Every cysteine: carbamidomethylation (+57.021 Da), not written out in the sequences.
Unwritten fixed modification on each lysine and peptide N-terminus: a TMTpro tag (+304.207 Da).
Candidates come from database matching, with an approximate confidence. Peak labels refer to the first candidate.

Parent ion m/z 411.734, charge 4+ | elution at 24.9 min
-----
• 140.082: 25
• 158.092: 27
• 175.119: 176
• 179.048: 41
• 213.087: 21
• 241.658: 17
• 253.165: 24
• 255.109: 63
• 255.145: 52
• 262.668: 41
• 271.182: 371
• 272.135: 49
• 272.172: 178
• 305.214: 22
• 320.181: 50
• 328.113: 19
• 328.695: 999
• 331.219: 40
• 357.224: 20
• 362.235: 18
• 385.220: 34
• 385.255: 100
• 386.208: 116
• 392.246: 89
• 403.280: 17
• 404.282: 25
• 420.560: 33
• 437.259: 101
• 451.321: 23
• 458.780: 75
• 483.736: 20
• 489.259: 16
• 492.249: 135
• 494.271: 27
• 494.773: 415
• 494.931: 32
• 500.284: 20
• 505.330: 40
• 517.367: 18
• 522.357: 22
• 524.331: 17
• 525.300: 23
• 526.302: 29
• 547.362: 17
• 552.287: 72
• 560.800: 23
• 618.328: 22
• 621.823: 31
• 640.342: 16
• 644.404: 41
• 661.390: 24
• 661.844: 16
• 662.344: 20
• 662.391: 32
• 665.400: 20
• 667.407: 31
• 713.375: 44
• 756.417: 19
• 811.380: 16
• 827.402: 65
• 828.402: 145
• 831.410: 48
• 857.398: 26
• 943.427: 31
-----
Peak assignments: y1 175.119, y2 272.172, y3 385.255, y4 2+ 271.182, y5 2+ 328.695, y6 2+ 386.208, y8 2+ 492.249, b1 392.246, b2 505.330, b3 2+ 331.219, b5 2+ 437.259, b6 2+ 494.773, b7 2+ 552.287, b8 3+ 420.560, y1-NH3 158.092, y2-NH3 255.145, y4-NH3 524.331, y4-NH3 2+ 262.668, y5-NH3 2+ 320.181, y8-NH3 2+ 483.736, y10-NH3 2+ 618.328, b3-NH3 644.404, b8-NH3 2+ 621.823, int PD 213.087, int DR 272.135, int PDD 328.113, int DRI 385.220, cleaved tag 305.214
Shortlist:
1. SLRPDDDRIPR (very strong)
Molecular formula: C63[13C]7H119N21[15N]2O22
Explained intensity: 75%
Bonds covered: 9 of 10
Protein: Eukaryotic translation initiation factor 3 subunit A (Eif3a, P23116)
Cleavage: one end was not made by the enzyme

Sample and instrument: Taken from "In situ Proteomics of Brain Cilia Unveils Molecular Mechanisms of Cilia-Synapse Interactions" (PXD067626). Organism of origin: Mus musculus. The sample: extract: streptavidin-enriched biotinylated proteins; fraction: fraction 4. The proteins had been digested by trypsin. The data were collected using HCD fragmentation.